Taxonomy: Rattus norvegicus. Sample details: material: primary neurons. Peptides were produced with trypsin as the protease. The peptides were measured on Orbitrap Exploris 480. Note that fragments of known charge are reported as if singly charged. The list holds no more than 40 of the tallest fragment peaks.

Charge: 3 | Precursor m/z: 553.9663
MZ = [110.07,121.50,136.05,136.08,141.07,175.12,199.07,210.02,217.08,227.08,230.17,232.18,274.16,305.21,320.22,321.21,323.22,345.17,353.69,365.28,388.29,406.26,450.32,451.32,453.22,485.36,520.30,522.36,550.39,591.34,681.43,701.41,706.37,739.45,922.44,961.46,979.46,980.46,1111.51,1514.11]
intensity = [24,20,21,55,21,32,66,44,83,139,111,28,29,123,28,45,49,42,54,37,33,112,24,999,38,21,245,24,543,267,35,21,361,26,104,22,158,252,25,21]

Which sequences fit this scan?
(+304.21)-TNADTDGMVK(+304.21)
How sure: secure, 99%
Alternatives: n/a

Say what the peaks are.
y1 at 451.32, y2 at 550.39, b4 at 706.37, b3 at 591.34, b2 at 520.30, b7 at 979.46, tag ion at 305.21, b1 at 406.26, b6 at 922.44, internal-DT at 217.08, internal-DT-H2O at 199.07, y3 at 681.43, b7-H2O at 961.46

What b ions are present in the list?
b1, b2, b3, b4, b6 and b7.

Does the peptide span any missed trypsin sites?
No.